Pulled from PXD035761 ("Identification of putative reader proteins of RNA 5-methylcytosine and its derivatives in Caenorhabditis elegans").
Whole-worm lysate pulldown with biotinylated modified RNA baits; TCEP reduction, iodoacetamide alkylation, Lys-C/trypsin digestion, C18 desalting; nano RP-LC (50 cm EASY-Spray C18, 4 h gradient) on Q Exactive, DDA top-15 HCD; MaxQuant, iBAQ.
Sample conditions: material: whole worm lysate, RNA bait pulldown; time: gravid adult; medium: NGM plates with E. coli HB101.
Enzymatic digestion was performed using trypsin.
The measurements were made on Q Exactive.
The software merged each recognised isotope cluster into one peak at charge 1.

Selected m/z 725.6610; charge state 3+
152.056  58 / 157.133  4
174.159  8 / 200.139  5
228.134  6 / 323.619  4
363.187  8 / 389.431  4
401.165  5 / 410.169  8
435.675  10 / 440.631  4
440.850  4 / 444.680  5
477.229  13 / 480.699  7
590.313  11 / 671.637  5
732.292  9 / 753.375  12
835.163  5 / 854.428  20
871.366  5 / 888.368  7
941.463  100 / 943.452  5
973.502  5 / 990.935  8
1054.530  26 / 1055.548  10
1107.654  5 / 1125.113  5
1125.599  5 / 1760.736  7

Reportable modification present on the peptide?
Yes: oxidation on M4 and carbamidomethylation on C8.

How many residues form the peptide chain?
Length: 19 residues.

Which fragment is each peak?
a2 (200.139), b2 (228.134), y3 (363.187), y4 (477.229), y5 (590.313), b6 (732.292), y6 (753.375), y7 (854.428), y8 (941.463), y9 (1054.530), y10 (1125.599)

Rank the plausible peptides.
NLQM(+15.99)NDSC(+57.02)AAISTYLNSEK [almost certain, 99%]

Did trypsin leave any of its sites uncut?
None present.

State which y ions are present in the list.
y3, y4, y5, y6, y7, y8, y9 and y10.

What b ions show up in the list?
b2 and b6.